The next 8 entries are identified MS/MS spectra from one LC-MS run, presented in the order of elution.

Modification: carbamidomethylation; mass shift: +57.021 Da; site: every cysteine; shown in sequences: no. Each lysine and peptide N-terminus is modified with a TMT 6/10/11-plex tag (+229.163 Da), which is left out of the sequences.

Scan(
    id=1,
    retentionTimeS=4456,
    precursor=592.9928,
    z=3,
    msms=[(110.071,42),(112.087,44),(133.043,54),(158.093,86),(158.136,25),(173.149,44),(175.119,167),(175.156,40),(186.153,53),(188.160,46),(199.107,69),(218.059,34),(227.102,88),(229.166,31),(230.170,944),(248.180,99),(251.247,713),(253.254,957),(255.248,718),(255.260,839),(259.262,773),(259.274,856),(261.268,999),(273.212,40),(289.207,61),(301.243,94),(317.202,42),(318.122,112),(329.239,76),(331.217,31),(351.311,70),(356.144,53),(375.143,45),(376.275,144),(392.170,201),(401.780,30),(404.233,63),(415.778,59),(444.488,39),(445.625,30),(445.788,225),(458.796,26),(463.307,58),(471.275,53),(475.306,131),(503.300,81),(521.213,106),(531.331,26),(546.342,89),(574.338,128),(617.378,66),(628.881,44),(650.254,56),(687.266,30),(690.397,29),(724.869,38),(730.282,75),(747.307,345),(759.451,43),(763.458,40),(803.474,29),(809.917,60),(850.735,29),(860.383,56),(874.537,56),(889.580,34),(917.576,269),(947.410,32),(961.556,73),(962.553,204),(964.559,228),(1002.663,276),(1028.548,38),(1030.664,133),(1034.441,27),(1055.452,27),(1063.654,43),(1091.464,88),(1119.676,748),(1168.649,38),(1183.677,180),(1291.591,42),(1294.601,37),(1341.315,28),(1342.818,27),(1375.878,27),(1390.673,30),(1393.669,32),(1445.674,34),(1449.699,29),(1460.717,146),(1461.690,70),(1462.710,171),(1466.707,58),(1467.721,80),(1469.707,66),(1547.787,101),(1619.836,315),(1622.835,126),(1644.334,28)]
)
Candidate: VKGSSLPEEGCR (high)
Mods: only the fixed ones; Error: -2.2 ppm; Bond coverage: 10 of 11
Peak assignments: y1 (175.119), y3 (392.170), y4 (521.213), y5 (650.254), y6 (747.307), y7 (860.383), y8 (947.410), y9 (1034.441), y10 (1091.464), y11++ (724.869), b1 (329.239), b4++ (415.778), b5 (917.576), b6 (1030.664), b8++ (628.881), y1-NH3 (158.093), y2-NH3 (318.122), y3-NH3 (375.143), y6-NH3 (730.282), a1 (301.243), a5 (889.580), a6 (1002.663), immonium R-NH3 (112.087), immonium C(cam) (133.043), tag ion (230.170)

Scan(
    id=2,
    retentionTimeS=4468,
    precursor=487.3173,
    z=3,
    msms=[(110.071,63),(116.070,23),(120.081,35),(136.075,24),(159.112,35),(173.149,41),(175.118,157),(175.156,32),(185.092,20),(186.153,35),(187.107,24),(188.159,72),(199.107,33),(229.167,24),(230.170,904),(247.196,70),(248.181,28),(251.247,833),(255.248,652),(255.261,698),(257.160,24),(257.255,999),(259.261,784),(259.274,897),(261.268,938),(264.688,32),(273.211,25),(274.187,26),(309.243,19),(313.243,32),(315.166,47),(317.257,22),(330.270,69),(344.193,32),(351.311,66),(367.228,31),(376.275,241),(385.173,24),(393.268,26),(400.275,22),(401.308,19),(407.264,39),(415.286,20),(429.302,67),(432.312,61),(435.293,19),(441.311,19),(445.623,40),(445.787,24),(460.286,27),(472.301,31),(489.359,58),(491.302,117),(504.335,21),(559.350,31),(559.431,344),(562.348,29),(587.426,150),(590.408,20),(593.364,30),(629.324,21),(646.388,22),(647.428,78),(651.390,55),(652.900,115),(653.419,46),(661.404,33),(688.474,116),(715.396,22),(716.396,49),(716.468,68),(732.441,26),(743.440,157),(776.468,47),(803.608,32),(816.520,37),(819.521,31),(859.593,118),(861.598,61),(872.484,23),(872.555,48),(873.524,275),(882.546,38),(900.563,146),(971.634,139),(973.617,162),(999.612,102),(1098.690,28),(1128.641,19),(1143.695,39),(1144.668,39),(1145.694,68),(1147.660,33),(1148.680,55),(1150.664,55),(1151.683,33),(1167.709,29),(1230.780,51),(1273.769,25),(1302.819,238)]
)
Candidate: KPEGTLK (high)
Mods: only the fixed ones; Error: -5.3 ppm; Bond coverage: 6 of 6
Peak assignments: y1 (376.275), y2 (489.359), y3 (590.408), y4 (647.428), y5 (776.468), y6 (873.524), b1 (587.426), b3++ (407.264), a1 (559.431), tag ion (230.170)

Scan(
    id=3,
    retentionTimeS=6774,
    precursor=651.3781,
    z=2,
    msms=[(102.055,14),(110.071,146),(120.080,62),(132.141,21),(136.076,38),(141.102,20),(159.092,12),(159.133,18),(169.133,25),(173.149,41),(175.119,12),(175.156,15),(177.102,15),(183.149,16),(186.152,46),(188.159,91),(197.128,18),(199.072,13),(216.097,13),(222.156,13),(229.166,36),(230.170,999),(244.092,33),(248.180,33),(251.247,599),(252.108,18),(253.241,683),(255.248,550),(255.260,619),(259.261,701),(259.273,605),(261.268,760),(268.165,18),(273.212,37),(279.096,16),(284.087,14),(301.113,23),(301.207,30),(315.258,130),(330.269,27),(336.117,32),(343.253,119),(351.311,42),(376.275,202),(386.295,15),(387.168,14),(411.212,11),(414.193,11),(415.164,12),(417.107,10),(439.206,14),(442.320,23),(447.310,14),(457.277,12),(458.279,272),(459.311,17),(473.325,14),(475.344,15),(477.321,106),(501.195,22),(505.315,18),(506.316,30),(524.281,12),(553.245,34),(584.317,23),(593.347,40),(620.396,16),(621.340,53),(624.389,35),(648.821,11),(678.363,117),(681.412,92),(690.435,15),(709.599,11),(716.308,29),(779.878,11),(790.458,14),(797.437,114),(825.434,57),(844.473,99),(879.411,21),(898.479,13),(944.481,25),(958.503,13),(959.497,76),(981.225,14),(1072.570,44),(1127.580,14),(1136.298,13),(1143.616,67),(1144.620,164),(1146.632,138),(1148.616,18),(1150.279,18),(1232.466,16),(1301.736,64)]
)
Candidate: LYDGFTK (high)
Mods: only the fixed ones; Error: -1.3 ppm; Bond coverage: 6 of 6
Peak assignments: y1 (376.275), y2 (477.321), y3 (624.389), y4 (681.412), y6 (959.497), b1 (343.253), b2 (506.316), b3 (621.340), b4 (678.363), b5 (825.434), y2-H2O (459.311), a1 (315.258), a3 (593.347), a5 (797.437), immonium F (120.080), immonium Y (136.076), tag ion (230.170)

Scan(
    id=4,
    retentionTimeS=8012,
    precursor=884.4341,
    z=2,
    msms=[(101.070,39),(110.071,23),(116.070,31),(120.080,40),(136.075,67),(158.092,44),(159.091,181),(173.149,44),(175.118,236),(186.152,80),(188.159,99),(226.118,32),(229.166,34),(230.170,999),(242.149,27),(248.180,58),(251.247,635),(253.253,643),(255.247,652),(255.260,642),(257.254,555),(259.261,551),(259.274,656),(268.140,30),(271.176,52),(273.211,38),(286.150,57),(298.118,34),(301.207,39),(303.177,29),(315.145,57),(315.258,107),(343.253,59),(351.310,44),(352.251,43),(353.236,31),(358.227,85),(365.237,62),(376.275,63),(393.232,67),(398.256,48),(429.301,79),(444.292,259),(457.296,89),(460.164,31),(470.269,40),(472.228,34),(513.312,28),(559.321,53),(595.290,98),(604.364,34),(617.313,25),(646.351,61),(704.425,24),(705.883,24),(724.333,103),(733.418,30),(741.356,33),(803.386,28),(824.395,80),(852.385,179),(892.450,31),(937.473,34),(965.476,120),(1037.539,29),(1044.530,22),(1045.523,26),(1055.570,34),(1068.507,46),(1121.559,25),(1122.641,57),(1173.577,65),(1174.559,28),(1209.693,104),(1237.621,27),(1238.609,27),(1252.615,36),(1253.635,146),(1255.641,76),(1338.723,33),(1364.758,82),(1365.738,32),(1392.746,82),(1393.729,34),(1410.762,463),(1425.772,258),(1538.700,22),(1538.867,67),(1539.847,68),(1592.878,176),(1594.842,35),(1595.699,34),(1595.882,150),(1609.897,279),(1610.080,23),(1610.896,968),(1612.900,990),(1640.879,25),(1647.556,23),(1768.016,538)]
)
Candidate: YSDEQLWQWQR (high)
Mods: only the fixed ones; Error: -2.4 ppm; Bond coverage: 8 of 10
Peak assignments: y1 (175.118), y2 (303.177), y4 (617.313), y5 (803.386), y7 (1044.530), y8 (1173.577), b1 (393.232), b3 (595.290), b4 (724.333), b5 (852.385), b6 (965.476), y1-NH3 (158.092), y2-NH3 (286.150), y3-NH3 (472.228), a1 (365.237), a5 (824.395), immonium Q (101.070), immonium Y (136.075), immonium W (159.091), tag ion (230.170)

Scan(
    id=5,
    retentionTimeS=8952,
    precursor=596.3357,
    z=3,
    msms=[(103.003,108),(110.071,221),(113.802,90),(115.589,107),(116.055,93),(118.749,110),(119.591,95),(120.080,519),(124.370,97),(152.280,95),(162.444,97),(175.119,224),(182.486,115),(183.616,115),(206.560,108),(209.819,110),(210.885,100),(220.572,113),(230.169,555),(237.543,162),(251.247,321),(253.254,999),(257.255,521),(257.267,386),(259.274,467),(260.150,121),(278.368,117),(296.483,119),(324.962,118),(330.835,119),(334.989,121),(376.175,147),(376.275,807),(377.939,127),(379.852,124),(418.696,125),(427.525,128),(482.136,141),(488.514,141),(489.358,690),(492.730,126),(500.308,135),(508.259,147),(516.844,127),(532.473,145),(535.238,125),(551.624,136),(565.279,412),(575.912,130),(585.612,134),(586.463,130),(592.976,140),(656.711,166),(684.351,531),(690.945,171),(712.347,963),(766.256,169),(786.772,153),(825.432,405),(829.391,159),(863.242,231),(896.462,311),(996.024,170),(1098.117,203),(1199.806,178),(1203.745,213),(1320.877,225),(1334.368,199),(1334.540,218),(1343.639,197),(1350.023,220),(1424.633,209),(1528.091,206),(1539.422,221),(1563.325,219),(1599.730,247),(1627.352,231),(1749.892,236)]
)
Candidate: YDGFLASDSIIK (very high)
Mods: only the fixed ones; Error: -3.7 ppm; Bond coverage: 7 of 11
Peak assignments: y1 (376.275), y2 (489.358), b2 (508.259), b3 (565.279), b4 (712.347), b5 (825.432), b6 (896.462), a4 (684.351), immonium F (120.080), tag ion (230.169)

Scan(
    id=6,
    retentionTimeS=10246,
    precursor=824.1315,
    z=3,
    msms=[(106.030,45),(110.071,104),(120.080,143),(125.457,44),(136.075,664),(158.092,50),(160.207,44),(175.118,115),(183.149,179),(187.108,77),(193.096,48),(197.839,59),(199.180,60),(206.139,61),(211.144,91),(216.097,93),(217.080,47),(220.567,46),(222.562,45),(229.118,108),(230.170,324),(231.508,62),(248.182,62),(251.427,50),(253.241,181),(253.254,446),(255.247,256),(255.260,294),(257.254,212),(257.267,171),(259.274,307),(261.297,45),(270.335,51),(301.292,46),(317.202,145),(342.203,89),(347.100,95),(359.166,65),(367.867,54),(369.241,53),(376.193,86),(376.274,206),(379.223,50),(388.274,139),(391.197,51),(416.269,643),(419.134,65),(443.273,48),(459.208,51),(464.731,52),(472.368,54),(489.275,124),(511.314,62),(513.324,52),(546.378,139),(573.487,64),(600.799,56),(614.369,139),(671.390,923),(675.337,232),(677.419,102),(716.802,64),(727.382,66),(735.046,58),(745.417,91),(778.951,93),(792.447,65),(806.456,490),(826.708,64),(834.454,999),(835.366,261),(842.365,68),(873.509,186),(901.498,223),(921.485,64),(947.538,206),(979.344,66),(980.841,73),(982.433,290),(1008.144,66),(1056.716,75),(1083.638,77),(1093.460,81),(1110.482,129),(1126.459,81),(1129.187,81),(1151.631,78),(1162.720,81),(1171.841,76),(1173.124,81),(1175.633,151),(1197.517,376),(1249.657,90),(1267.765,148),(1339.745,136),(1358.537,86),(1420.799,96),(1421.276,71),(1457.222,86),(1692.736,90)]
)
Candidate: RFPDGVPLIDPIEDMGIK (high)
Mods: only the fixed ones; Error: +0.8 ppm; Bond coverage: 8 of 17
Peak assignments: y1 (376.274), y3 (546.378), y4 (677.419), y5 (792.447), y6 (921.485), b4 (745.417), b6 (901.498), b10 (1339.745), a6 (873.509), immonium F (120.080), tag ion (230.170)

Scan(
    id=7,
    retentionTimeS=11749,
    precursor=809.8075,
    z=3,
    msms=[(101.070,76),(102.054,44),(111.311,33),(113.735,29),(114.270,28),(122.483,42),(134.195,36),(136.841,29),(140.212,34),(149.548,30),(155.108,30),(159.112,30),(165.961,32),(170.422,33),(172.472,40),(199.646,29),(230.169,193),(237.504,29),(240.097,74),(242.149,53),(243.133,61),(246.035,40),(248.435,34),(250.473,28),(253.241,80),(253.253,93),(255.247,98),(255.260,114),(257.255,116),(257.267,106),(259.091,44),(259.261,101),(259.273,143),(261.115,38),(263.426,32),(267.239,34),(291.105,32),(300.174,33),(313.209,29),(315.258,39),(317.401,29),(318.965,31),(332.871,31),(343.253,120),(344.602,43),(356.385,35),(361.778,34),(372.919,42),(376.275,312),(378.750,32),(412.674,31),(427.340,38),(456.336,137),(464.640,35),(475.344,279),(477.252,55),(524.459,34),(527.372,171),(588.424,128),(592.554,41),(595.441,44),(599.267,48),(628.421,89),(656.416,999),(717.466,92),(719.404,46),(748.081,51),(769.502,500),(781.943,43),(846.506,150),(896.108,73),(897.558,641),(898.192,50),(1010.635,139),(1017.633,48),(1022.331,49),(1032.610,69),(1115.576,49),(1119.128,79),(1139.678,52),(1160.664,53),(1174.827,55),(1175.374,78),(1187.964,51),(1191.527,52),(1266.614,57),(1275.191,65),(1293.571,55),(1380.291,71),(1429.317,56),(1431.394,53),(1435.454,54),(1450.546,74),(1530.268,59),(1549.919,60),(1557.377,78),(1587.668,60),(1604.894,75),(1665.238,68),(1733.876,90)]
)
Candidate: LIAEIQLEQQSVEELVK (very high)
Mods: only the fixed ones; Error: -1.3 ppm; Bond coverage: 15 of 16
Peak assignments: y1 (376.275), y2 (475.344), y3 (588.424), y4 (717.466), y5 (846.506), y7 (1032.610), y8 (1160.664), b1 (343.253), b2 (456.336), b3 (527.372), b4 (656.416), b5 (769.502), b6 (897.558), b7 (1010.635), b8 (1139.678), a1 (315.258), a4 (628.421), IQ internal (242.149), EI internal (243.133), EE internal (259.091), immonium Q (101.070), immonium E (102.054), tag ion (230.169)

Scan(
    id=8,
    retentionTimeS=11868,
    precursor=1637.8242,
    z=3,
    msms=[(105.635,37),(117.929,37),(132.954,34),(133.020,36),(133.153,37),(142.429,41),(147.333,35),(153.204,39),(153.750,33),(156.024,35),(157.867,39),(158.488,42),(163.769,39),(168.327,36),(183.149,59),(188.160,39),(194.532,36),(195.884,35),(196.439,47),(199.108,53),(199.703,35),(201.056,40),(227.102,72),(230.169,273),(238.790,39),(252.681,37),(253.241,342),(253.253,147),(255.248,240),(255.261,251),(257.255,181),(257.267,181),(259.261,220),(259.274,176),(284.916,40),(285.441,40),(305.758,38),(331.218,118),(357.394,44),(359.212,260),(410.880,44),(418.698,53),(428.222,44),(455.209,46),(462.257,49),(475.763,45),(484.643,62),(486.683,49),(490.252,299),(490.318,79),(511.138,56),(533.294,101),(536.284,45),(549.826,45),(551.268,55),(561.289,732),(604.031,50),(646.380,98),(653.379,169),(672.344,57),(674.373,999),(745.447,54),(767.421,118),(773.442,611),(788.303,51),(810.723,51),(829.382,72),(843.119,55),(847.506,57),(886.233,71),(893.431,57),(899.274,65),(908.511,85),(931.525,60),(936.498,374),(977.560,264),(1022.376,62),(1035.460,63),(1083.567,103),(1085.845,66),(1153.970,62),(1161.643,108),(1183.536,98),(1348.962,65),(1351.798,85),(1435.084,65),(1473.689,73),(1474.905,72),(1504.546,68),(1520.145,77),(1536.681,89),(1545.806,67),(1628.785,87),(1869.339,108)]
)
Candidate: EMALVYFPSPEIDIDRPAMYPFTPEVQPEASPSPLNYGGK (high)
Mods: only the fixed ones; Error: -1.7 ppm; Bond coverage: 13 of 39
Peak assignments: y3 (490.318), y4 (653.379), y5 (767.421), y7 (977.560), y9 (1161.643), y13 (1545.806), b1 (359.212), b2 (490.252), b3 (561.289), b4 (674.373), b5 (773.442), b6 (936.498), b7 (1083.567), a1 (331.218), a2 (462.257), a3 (533.294), a4 (646.380), a5 (745.447), a6 (908.511), TP internal (199.108), PE internal (227.102), PEID internal (455.209), tag ion (230.169)

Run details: The sample comes from Mytilus galloprovincialis. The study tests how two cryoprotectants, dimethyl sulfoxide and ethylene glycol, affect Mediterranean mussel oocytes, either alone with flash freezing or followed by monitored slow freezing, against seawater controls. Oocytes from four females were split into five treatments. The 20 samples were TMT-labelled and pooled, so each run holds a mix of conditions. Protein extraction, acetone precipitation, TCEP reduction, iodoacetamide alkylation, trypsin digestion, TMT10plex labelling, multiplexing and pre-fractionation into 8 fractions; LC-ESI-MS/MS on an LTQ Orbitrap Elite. The sample: material: oocytes; multiplexed conditions: seawater control, DMSO 1.5 M, ethylene glycol 1.5 M, each cryoprotectant with flash freezing or monitored slow freezing; fraction: 5. Digestion was done with trypsin. The data come from LTQ Orbitrap Elite.